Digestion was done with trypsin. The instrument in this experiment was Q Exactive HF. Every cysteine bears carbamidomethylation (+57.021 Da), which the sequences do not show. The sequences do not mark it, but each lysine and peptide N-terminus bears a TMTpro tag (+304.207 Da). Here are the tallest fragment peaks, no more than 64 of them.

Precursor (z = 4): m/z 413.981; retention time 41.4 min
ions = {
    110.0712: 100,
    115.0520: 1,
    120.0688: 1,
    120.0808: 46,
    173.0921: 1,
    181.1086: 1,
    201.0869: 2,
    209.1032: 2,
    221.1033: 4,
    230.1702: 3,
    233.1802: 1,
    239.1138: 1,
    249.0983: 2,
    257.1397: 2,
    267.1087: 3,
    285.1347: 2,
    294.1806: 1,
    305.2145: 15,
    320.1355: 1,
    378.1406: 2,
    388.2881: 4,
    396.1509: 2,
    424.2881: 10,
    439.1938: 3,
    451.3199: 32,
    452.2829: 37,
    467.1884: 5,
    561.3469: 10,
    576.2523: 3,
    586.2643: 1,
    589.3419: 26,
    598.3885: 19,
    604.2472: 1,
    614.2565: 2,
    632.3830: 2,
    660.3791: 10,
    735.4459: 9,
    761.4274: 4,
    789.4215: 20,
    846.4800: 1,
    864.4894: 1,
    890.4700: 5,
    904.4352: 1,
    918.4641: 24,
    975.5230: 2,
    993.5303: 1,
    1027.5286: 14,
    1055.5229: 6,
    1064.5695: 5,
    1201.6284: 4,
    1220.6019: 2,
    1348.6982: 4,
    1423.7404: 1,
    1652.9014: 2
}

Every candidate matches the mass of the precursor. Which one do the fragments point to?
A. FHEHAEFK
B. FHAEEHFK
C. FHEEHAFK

B, FHAEEHFK.

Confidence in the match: 0.99
Peak assignments: H immonium = 110.0712 | F immonium = 120.0808 | int. AE-CO = 173.0921 | int. HA-CO = 181.1086 | int. AE = 201.0869 | int. HA = 209.1032 | int. EH-CO = 239.1138 | int. EH-H2O = 249.0983 | int. HF-CO = 257.1397 | int. EH = 267.1087 | int. HF = 285.1347 | tag ion = 305.2145 | int. EEH-H2O = 378.1406 | int. EEH = 396.1509 | a1 = 424.2881 | y1 = 451.3199 | b1 = 452.2829 | int. HAEE = 467.1884 | a2 = 561.3469 | b2 = 589.3419 | y2 = 598.3885 | a3 = 632.3830 | b3 = 660.3791 | y3 = 735.4459 | a4 = 761.4274 | b4 = 789.4215 | y4-H2O = 846.4800 | y4 = 864.4894 | a5 = 890.4700 | b5 = 918.4641 | y5-H2O = 975.5230 | y5 = 993.5303 | a6 = 1027.5286 | b6 = 1055.5229 | y6 = 1064.5695 | y7 = 1201.6284 | p = 1652.9014